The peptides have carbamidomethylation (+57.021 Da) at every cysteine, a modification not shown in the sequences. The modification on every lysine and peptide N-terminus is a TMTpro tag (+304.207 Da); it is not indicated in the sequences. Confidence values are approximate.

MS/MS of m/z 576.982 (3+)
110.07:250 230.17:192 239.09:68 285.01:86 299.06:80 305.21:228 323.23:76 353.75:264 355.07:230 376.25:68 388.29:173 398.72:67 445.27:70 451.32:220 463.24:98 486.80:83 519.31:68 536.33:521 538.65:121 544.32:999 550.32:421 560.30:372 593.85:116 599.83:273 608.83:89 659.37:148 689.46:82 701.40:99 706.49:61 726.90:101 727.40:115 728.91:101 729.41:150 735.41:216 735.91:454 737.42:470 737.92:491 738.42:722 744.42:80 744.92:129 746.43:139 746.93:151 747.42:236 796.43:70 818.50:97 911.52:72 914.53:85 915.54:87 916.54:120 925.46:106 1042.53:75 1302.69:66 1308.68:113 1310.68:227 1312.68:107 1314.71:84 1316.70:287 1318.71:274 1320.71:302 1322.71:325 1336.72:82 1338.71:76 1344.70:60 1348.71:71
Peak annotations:
y1 451.32
y3 706.49
y3^2 353.75
y5^2 486.80
y6^2 536.33
y7^2 593.85
b1 376.25
y3-NH3 689.46
y4-NH3 818.50
b2-H3PO4 445.27
b3-H3PO4 560.30
b4-H3PO4 659.37
b5-H3PO4 796.43
b5-H3PO4^2 398.72
b6-H3PO4 925.46
b6-H3PO4^2 463.24
p-H3PO4^3 544.32
Imm-H 110.07
cleaved tag 305.21
Top hit: AS[+79.9663]DVHEVRK, probability 99%
Elemental formula: C59[13C]14H124N17[15N]4O24P; Calculated monoisotopic mass: 1727.9217 Da; Cleavages seen: 6 of 8; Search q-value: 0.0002; Source protein: Pyruvate kinase PKM (PKM, P14618); Protein's organism: Homo sapiens; Stretches of unproven order: H5-E6, V7-R8

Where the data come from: The sample material stems from Homo sapiens. CSK lysis, reduction/alkylation, LysC/trypsin digestion, TMTpro 16plex labelling, pooling, high pH reversed-phase fractionation, Fe-NTA phosphopeptide enrichment; nanoLC on Aurora C18, 100 min gradient, Orbitrap Exploris 480 turboTMTpro, HCD. Sample conditions: strain: HEC-50B; material: cells; time: 12 days culture; extract: phosphopeptides (Fe-NTA enrichment); mixed conditions: wild type and MAPK14 knockout, 2D monolayer and 3D spheroid; fraction: 1. The digest was prepared with trypsin. The fragmentation method was HCD, and the measurements were made on Orbitrap Exploris 480.